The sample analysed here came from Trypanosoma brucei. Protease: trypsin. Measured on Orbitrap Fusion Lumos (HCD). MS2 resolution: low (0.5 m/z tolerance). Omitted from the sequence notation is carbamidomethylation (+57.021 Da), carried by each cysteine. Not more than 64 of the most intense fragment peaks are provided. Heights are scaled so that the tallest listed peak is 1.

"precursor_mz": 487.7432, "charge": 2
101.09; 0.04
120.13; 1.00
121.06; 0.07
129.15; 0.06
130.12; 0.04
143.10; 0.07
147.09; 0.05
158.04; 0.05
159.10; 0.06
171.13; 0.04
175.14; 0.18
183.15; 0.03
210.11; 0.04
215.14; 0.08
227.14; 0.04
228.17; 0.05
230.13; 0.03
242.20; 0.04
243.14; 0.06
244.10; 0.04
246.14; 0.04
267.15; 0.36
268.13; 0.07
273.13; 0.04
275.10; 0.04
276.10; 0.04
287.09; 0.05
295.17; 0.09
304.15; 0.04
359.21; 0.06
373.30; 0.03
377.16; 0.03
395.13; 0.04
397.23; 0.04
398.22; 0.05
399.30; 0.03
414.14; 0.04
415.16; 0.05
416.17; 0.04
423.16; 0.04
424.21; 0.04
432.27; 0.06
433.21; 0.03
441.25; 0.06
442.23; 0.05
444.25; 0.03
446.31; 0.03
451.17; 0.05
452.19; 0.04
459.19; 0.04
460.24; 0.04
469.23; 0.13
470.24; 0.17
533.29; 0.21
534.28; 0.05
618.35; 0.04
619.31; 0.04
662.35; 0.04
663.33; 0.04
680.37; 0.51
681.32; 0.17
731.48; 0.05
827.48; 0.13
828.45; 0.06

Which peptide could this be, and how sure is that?
FFFTQER (almost certain)

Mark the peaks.
175.14 [y1]; 304.15 [y2]; 432.27 [y3]; 533.29 [y4]; 680.37 [y5]; 827.48 [y6]; 295.17 [b2]; 662.35 [y5-18]; 267.15 [a2]; 534.28 [y4 M+1]; 681.32 [y5 M+1]; 828.45 [y6 M+1]

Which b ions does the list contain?
b2.